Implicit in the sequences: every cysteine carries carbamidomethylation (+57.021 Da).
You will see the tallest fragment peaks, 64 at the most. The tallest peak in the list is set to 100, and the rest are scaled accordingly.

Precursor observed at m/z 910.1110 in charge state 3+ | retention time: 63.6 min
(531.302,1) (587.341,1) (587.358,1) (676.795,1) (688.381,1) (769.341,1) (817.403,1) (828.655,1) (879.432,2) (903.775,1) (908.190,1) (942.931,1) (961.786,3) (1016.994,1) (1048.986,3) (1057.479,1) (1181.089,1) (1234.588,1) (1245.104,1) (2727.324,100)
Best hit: M(ox)KELLSMEEMNTKDTSLDQLLNK with an M+1 precursor
ID confidence: 0.15
Competing matches: MKELLSM(ox)EEMNTKDTSLDQ(deam)LLNK - 0.05; MKELLSMEEM(ox)NTKDTSLDQ(deam)LLNK - 0.05; M(ox)KELLSMEEMN(deam)TKDTSLDQLLNK - 0.05; another sequence or form - 0.70
Neutral mass: 2727.311 Da (M+1 peak)
Peak assignments (first sequence): 688.381 y12++; 1048.986 y18++; 676.795 b11++; 942.931 b16++; 903.775 precursor-H2O+++; 2727.324 precursor

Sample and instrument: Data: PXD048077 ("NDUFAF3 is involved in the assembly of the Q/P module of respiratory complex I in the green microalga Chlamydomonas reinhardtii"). Taxonomy: Chlamydomonas reinhardtii. Experimental condition: material: purified mitochondria; extract: immunoprecipitation eluate. Protease used: trypsin. Spectrometer: Q Exactive.